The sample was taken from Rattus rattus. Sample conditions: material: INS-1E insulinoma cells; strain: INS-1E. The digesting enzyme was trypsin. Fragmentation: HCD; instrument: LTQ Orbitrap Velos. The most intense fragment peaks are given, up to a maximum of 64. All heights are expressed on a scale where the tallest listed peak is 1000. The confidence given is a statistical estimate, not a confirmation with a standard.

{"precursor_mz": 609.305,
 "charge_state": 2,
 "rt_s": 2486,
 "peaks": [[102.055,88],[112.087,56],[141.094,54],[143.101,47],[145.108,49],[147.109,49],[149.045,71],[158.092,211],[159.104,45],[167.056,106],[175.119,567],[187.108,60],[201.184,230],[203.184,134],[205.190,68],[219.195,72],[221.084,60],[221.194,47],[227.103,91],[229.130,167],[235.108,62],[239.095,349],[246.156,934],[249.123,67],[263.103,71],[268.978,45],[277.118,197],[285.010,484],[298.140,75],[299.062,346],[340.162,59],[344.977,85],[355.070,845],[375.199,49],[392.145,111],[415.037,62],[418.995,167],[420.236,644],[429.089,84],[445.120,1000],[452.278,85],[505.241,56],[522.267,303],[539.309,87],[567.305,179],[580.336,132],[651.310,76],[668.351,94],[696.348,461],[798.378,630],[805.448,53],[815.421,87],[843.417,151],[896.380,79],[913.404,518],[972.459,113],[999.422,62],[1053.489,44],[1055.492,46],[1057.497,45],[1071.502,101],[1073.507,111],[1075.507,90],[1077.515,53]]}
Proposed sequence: [+304.2054]-DFEFEAR [confident, 99%]
Molecular formula: C48[13C]7H80N13[15N]O17
Calculated mass: 1216.6031 Da
Matched intensity: 45%
Backbone bonds with an ion: 6 of 6
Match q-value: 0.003
Protein: Zinc finger CCCH type containing 10 (Zc3h10, A0A8I5ZUG4)
Position in protein: 232-238
Neutral mass: 1216.595 Da
Order not fixed by the main ion series: none
Interpreted peaks:
- y(1), 175.119
- y(2), 246.156
- y(3), 375.199
- y(4), 522.267
- y(5), 651.310
- y(6), 798.378
- b(1), 420.236
- b(2), 567.305
- b(3), 696.348
- b(4), 843.417
- b(5), 972.459
- y(1)-17, 158.092
- y(2)-17, 229.130
- y(4)-17, 505.241
- a(2), 539.309
- a(3), 668.351
- a(4), 815.421
- internal-FE-28, 249.123
- internal-FE, 277.118
- Imm-E, 102.055
- Imm-R-17, 112.087